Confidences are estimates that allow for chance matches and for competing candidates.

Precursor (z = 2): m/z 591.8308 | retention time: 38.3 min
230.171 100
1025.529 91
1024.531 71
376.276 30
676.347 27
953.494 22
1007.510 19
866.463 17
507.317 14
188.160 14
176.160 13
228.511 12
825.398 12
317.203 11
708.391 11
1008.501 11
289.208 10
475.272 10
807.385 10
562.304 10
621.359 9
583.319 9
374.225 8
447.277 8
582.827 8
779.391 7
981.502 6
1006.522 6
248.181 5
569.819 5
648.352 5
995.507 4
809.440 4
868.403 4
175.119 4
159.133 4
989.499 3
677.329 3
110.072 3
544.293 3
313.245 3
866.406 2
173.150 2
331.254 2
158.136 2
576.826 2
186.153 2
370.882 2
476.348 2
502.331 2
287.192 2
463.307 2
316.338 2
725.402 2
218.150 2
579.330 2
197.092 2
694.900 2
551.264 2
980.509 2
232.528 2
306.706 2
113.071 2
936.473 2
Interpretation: (tmt)-SGTSNMK(tmt) [0.99]
Formula: C43[13C]8H89N11[15N]2O16S | Calculated monoisotopic mass: 1181.6480 Da | Mass error: -0.8 ppm | Protein match: Glycogen phosphorylase (GPH1, P06738) | Organism: Saccharomyces cerevisiae | Cleavage: one end was not made by the enzyme
Peak identities:
mz,ion
230.171,cleaved tag
289.208,a1
317.203,b1
374.225,b2
376.276,y1
447.277,a3
475.272,b3
507.317,y2
544.293,b4-H2O
562.304,b4
582.827,p-H2O^2+
583.319,p-NH3^2+
621.359,y3
648.352,a5
676.347,b5
708.391,y4
779.391,a6
807.385,b6
809.440,y5
866.463,y6

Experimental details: Material from Saccharomyces cerevisiae was analysed. Sample conditions: strain: BY4743 (diploid); material: isolated nuclei. Enzymatic digestion was performed using trypsin. For these measurements the instrument was Q Exactive.